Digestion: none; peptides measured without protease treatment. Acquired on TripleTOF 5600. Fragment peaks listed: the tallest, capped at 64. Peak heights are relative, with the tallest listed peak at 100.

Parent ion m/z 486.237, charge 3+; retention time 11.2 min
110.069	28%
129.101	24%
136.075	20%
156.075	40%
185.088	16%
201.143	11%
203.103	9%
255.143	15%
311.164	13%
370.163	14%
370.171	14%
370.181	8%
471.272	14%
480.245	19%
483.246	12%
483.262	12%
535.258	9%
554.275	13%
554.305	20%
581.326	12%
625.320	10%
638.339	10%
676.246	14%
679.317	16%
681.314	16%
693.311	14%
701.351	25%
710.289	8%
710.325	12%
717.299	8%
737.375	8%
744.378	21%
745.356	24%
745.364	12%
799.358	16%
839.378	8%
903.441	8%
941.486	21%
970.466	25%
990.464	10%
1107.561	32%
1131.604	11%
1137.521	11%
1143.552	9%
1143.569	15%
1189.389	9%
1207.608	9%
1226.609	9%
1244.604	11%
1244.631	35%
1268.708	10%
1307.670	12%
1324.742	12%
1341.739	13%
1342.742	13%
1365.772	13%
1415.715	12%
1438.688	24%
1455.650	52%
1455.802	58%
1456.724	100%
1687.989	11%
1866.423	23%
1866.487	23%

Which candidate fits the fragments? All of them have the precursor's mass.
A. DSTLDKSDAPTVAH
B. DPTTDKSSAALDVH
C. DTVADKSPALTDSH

(B)
Compare the matched b and y ions: 2 for A, 10 for B and 1 for C.

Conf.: 0.99
Fragment assignments: 156.075: y1 +H, 255.143: y2 +V, 370.171: y3 +D, 483.262: y4 +L, 554.305: y5 +A, 625.320: y6 +A, 1143.569: y11, 1244.604: y12 +T, 745.356: b7, 903.441: b9 +SA, 1226.609: y12-H2O, 535.258: b11-H2O(2+), 185.088: a2, 480.245: parent-H2O(3+), 110.069: imm(H)